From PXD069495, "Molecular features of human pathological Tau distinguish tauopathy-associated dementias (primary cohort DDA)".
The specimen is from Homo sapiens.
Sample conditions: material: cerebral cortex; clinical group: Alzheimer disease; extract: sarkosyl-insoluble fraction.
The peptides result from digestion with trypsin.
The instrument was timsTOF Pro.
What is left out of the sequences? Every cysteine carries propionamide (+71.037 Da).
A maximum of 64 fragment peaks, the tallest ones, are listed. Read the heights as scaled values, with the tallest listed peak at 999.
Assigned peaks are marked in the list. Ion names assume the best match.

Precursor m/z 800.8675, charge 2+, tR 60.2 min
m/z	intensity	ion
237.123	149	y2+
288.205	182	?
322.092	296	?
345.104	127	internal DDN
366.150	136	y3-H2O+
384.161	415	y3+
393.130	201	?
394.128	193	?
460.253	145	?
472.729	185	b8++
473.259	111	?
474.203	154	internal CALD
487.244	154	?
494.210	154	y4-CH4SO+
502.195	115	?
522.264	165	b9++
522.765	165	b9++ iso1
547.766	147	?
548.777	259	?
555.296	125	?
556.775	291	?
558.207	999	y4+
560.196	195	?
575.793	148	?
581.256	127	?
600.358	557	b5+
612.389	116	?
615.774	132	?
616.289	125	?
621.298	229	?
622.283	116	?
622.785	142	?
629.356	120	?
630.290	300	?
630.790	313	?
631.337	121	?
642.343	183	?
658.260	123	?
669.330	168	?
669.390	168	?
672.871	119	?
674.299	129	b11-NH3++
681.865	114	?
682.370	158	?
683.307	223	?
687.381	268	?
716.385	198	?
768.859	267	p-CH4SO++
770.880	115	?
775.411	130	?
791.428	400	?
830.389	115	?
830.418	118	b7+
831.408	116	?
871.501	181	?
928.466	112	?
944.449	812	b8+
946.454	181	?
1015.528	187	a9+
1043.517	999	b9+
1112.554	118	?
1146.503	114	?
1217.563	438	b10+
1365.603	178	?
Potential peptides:
1. KICALDDNVCM[Oxidation]AF | 0.99
PTMs: oxidation on M11
Precursor error: +6.8 ppm
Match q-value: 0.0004
Protein match: Proteasome subunit alpha type-7 (PSMA7, O14818)
Position in protein: 61-73
Specificity: one end was not made by the enzyme
Residues whose order the peaks leave open: K1-L5, A12-F13